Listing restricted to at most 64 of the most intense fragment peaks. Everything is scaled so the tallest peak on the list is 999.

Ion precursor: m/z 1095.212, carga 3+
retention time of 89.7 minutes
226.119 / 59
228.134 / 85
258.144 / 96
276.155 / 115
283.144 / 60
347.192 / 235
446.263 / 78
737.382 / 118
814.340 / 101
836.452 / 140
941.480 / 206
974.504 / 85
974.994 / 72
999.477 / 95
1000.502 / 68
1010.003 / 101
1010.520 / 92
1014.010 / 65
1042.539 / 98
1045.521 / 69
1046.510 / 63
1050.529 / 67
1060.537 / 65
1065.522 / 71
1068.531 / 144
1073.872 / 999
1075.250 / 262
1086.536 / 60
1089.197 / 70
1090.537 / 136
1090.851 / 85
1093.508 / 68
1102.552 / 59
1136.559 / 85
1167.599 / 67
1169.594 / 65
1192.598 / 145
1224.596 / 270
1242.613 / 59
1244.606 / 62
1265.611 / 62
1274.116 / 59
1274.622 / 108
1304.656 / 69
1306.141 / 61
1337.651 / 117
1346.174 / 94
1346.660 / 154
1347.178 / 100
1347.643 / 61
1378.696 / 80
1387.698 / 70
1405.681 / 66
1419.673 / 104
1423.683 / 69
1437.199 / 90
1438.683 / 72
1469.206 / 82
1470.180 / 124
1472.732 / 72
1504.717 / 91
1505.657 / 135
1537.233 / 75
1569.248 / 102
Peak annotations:
258.14,y2-H2O+
276.16,y2+
347.19,y3+
446.26,y4+
737.38,y7+
836.45,y8+
941.48,y17++
974.50,b16++
999.48,b9-NH3+
1010.00,b17++
1065.52,b18-H2O++
1073.87,p-CH4SO+++
1089.20,p-H2O+++
1136.56,y11+
1224.60,b21++
1265.61,y12+
1274.12,b22++
1274.62,b22++ isotope
1337.65,b24-NH3++
1346.17,b24++
1419.67,b25++
1469.21,b26++
1504.72,b27++
1569.25,b28++
Peptide candidates:
#1 VGM(ox)LWREAGLSWREFLAEGQDVGSFVAEK	0.90
Mods: oxidation on M3 | Elemental formula: C148H223N39O44S | Intensity explained: 51% | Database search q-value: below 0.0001 | From protein: Eukaryotic translation initiation factor 4 gamma 1 (Eif4g1, Q6NZJ6) | Position in protein: 1392-1420 | Taxon: Mus musculus | Residues the ladder does not order: V1-W12, R13-L16, G19-D21, G23-S24

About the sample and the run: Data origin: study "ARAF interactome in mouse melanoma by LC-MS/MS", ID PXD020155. Source species: Mus musculus. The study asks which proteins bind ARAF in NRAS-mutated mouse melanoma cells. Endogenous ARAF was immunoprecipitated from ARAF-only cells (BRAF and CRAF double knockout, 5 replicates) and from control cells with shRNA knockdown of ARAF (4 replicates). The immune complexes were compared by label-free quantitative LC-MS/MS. Sample details: strain: NRAS-mutated mouse melanoma cells; material: cultured melanoma cells; medium: HAM F-12 with 10% fetal bovine serum; extract: anti-ARAF immunoprecipitation, on-bead tryptic digest. The protease here was trypsin. The instrument in this experiment was Q Exactive HF-X; ions were fragmented by HCD.